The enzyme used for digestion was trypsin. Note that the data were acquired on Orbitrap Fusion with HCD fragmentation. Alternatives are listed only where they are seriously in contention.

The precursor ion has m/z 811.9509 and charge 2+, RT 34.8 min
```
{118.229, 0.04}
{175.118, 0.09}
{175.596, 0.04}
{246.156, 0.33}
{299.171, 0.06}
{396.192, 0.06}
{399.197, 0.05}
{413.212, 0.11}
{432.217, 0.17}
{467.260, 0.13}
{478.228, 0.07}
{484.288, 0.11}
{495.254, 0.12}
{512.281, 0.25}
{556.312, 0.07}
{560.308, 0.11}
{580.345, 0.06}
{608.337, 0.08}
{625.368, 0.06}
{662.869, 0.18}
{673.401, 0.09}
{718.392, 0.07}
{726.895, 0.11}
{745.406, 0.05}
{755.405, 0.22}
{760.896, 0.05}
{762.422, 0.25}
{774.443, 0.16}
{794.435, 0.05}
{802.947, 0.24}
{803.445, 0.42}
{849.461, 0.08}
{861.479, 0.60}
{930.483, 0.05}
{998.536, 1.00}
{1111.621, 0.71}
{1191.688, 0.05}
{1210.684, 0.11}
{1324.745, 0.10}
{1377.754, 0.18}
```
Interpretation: LGQNVLHSTLKGEAR
Confidence: near certain
Chemical formula: C69H119N23O22; Calculated monoisotopic mass: 1621.8900 Da; Matched intensity: 93%; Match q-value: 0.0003; Measured neutral mass: 1621.887 Da
Matched peaks: 175.118 (y1); 246.156 (y2); 432.217 (y4); 560.308 (y5); 673.401 (y6); 774.443 (y7); 861.479 (y8); 998.536 (y9); 1111.621 (y10); 556.312 (y10++); 1210.684 (y11); 1324.745 (y12); 662.869 (y12++); 726.895 (y13++); 755.405 (y14++); 299.171 (b3); 413.212 (b4); 512.281 (b5); 625.368 (b6); 762.422 (b7); 849.461 (b8); 1191.688 (b11); 1377.754 (b13); 718.392 (y13-NH3++); 396.192 (b4-NH3); 495.254 (b5-NH3); 608.337 (b6-NH3); 745.406 (b7-NH3); 484.288 (a5); 802.947 (prec-H2O++); 803.445 (prec-NH3++); 399.197 (int. GQNV)